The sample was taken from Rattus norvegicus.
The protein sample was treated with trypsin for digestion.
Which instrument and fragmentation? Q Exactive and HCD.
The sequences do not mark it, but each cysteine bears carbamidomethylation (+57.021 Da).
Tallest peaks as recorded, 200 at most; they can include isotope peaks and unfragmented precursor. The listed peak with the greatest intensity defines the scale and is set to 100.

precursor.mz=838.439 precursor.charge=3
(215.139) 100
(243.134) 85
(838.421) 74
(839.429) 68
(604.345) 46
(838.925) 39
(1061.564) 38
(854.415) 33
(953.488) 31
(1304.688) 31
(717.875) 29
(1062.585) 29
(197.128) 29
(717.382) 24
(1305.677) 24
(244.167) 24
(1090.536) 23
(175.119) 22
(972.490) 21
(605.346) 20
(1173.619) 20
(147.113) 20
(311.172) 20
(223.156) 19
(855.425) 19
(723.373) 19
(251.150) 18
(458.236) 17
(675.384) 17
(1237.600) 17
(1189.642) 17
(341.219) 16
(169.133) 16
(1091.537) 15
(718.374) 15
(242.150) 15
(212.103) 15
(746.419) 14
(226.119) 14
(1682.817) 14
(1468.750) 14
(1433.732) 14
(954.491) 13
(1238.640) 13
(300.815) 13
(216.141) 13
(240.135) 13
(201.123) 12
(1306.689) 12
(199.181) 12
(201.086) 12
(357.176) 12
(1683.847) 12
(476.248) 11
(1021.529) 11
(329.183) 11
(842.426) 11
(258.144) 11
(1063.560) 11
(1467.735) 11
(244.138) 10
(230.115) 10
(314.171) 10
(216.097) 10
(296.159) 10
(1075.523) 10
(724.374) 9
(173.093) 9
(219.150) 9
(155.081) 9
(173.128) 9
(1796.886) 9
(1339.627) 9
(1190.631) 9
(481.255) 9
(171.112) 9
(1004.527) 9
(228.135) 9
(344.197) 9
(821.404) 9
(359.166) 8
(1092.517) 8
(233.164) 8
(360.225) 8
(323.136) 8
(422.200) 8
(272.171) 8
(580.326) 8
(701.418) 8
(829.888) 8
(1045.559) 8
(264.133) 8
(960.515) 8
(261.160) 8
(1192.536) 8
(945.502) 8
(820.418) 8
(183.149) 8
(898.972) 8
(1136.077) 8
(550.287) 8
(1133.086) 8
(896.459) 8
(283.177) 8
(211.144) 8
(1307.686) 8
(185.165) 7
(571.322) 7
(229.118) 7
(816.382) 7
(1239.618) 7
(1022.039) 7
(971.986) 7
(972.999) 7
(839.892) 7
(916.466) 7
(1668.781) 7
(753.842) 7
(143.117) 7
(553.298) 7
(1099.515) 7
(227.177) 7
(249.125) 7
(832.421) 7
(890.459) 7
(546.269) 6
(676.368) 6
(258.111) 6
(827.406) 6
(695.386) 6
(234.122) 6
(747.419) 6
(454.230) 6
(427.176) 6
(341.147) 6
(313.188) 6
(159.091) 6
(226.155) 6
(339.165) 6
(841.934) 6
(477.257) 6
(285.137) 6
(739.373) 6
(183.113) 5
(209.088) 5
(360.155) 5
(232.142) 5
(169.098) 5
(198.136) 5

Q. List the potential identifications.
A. LEAGTVFINTYN[Deamidated]KTDVAAPFGGVK, probability 98%

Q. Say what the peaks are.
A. 215.139 a2, 243.134 b2, 604.345 y6, 1061.564 y11, 1304.688 y13, 717.875 b13-18^2, 605.346 y6 iso1, 147.113 y1, 311.172 internal INT-18, 458.236 internal PFGGV, 675.384 y7, 1189.642 y12, 718.374 b13-18^2 iso1, 242.150 internal VAA, 212.103 internal AGT-18, 746.419 y8, 1682.817 y16, 1468.750 y14 iso1, 216.141 a2 iso1, 240.135 internal AAP, 357.176 internal DVAA, 476.248 internal FINT, 1021.529 y19^2, 329.183 internal INT, 258.144 internal GTV, 1063.560 y20-17^2, 1467.735 y14, 244.138 b2 iso1, 230.115 internal AGT, 314.171 b3, 296.159 b3-18, 360.225 y4, 960.515 y10, 945.502 b9, 1136.077 y22^2, 1022.039 y19^2 iso1, 971.986 y18^2, 1668.781 b15, 553.298 b6-18, 832.421 precursor-18^3, 747.419 y8 iso1, 454.230 b5-18, 841.934 y16^2

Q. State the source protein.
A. 10-formyltetrahydrofolate dehydrogenase (Aldh1l2, A0A8I5ZRH3), residues 874 to 897.

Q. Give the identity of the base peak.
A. Identity of m/z 215.139: a2 - the first 2 residues (LE), charge 1+, minus CO.

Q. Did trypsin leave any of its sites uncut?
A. The count is 1, after K13.